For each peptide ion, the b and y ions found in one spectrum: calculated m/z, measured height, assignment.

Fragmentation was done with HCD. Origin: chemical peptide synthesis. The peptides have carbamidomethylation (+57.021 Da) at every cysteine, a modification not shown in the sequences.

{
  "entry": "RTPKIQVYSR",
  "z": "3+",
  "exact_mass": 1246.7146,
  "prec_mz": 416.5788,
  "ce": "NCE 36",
  "mzs": [893.520, 765.425, 652.341, 596.388, 524.283, 483.304, 425.214, 355.209, 298.698, 262.151, 258.156, 242.156, 213.111, 175.119],
  "intensities": [40, 220, 960, 80, 910, 1000, 790, 70, 220, 230, 570, 100, 20, 340],
  "ion": ["y7+", "y6+", "y5+", "b5+", "y4+", "b4+", "y3+", "b3+", "b5++", "y2+", "b2+", "b4++", "y3++", "y1+"]
}

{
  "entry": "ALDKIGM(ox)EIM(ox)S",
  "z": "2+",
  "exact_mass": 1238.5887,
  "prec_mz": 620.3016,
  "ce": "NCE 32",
  "mzs": [1055.475, 987.518, 940.448, 874.434, 812.353, 745.391, 699.269, 642.247, 598.356, 567.780, 541.334, 494.263, 437.721, 428.250, 373.199, 366.169, 300.155, 253.085, 185.128, 106.050],
  "intensities": [270, 440, 70, 840, 20, 190, 30, 20, 110, 10, 350, 20, 180, 160, 30, 140, 130, 1000, 420, 20],
  "ion": ["y9+", "b9+", "y8+", "b8+", "y7+", "b7+", "y6+", "y5+", "b6+", "b10++", "b5+", "b9++", "b8++", "b4+", "b7++", "y3+", "b3+", "y2+", "b2+", "y1+"]
}

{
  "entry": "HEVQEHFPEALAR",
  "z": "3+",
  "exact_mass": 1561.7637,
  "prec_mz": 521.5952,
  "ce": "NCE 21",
  "mzs": [907.406, 803.441, 760.337, 713.360, 656.373, 648.838, 623.278, 599.304, 567.254, 559.320, 535.275, 502.733, 470.754, 454.206, 430.277, 402.224, 380.672, 366.177, 328.690, 267.109, 175.119],
  "intensities": [70, 90, 120, 160, 830, 150, 50, 20, 30, 30, 10, 10, 40, 1000, 30, 100, 540, 10, 230, 70, 30],
  "ion": ["b7+", "y7+", "b6+", "y12++", "y6+", "y11++", "b5+", "y10++", "b9++", "y5+", "y9++", "b8++", "y8++", "b7++", "y4+", "y7++", "b6++", "b3+", "y6++", "b2+", "y1+"]
}

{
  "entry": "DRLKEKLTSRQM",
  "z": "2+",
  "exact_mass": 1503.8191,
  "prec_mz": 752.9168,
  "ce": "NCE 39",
  "mzs": [1233.698, 1120.614, 1071.616, 992.519, 984.584, 883.536, 863.477, 770.452, 735.382, 695.403, 678.391, 642.357, 622.298, 617.353, 614.362, 560.811, 536.311, 521.250, 513.314, 492.795, 442.272, 434.218, 385.219, 368.195, 278.117, 272.135, 150.058],
  "intensities": [106, 121, 30, 182, 15, 30, 242, 61, 273, 1000, 182, 106, 136, 45, 333, 76, 15, 61, 76, 30, 15, 30, 30, 45, 45, 197, 30],
  "ion": ["y10+", "y9+", "b9+", "y8+", "b8+", "b7+", "y7+", "b6+", "y6+", "y11++", "b11++", "b5+", "y5+", "y10++", "b10++", "y9++", "b9++", "y4+", "b4+", "b8++", "b7++", "y3+", "b3+", "y6++", "y2+", "b2+", "y1+"]
}